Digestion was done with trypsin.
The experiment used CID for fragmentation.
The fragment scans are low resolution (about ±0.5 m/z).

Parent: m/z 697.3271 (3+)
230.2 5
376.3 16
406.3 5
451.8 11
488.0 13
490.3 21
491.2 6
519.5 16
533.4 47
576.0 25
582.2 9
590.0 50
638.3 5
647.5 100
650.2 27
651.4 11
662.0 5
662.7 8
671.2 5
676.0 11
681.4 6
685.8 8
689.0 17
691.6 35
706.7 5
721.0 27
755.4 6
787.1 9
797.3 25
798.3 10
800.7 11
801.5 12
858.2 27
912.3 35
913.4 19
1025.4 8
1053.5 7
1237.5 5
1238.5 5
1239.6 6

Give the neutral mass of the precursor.
2088.959 Da = 3 × (m/z − 1.00728).

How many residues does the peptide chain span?
12 residues in total.

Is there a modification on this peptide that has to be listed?
Yes, namely a TMT 6/10/11-plex tag on the N-terminus, carbamidomethylation on C4, carbamidomethylation on C5, carbamidomethylation on C10 and a TMT 6/10/11-plex tag on K12.

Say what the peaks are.
376.3 (y1+), 490.3 (y2+), 650.2 (y3+), 797.3 (y4+), 912.3 (y5+), 1025.4 (y6+), 582.2 (b3+), 451.8 (b5++), 533.4 (b6++), 590.0 (b7++), 647.5 (b8++), 721.0 (b9++), 800.7 (b10++), 858.2 (b11++), 638.3 (b8-H2O++), 691.6 (parent-H2O+++), 491.2 (y2+ 13C), 651.4 (y3+ 13C), 798.3 (y4+ 13C), 913.4 (y5+ 13C)

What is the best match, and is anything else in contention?
[TMT6plex]-NTHC[Carbamidomethyl]C[Carbamidomethyl]YIDFC[Carbamidomethyl]NK[TMT6plex]
Estimated confidence: 99%

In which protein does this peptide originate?
Activin receptor type-1B (Acvr1b, Q61271), residues 92 to 103.

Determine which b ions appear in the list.
b3, b5, b6, b7, b8, b9, b10 and b11.

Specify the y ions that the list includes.
y1, y2, y3, y4, y5 and y6.

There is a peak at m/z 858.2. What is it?
m/z 858.2 corresponds to b11++, i.e. the first 11 residues (NTHCCYIDFCN), charge 2+.